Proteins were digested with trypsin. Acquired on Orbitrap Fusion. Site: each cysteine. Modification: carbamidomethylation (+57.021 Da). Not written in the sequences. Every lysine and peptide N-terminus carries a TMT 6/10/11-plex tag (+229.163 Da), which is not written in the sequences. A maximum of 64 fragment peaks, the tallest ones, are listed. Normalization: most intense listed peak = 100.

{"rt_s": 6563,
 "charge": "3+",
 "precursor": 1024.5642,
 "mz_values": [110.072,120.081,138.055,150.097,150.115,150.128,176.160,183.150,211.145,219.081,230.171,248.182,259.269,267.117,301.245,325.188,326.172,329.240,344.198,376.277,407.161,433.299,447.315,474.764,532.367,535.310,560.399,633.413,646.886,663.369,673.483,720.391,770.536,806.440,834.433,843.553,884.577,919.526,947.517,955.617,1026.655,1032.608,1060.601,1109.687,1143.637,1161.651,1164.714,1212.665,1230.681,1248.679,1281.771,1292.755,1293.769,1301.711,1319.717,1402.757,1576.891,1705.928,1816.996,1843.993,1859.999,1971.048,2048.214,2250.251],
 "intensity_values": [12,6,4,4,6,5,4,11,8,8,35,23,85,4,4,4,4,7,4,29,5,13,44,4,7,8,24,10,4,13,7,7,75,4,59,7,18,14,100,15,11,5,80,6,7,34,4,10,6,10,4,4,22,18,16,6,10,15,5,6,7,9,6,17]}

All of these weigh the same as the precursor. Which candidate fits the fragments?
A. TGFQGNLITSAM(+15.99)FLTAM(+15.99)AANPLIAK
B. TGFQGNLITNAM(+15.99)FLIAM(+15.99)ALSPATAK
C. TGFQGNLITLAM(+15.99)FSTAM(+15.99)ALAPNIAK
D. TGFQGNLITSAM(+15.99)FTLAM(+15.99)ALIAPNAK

TGFQGNLITSAM(+15.99)FLTAM(+15.99)AANPLIAK, listed as A. The counts of b and y ions that match are 17 for A, 9 for B, 12 for C and 13 for D.

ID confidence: 99%
Annotated peaks: 947.52 b7 | 1060.60 b8 | 770.54 y5 | 834.43 b6 | 447.32 y2 | 230.17 whole tag | 1161.65 b9 | 376.28 y1 | 560.40 y3 | 1301.71 b11-H2O | 884.58 y6 | 1319.72 b11 | 955.62 y7 | 919.53 a7 | 663.37 b4 | 183.15 internal PL-CO | 1026.66 y8 | 1248.68 b10 | 535.31 b3 | 219.08 internal AM(+15.99) | 211.15 internal PL | 720.39 b5 | 673.48 y4 | 1143.64 b9-H2O | 1402.76 b12-CH4SO | 120.08 imm(F) | 1230.68 b10-H2O | 1109.69 y9-CH4SO | 1032.61 a8 | 407.16 internal TSAM(+15.99) | 806.44 a6 | 1281.77 y11-CH4SO | 325.19 internal NPL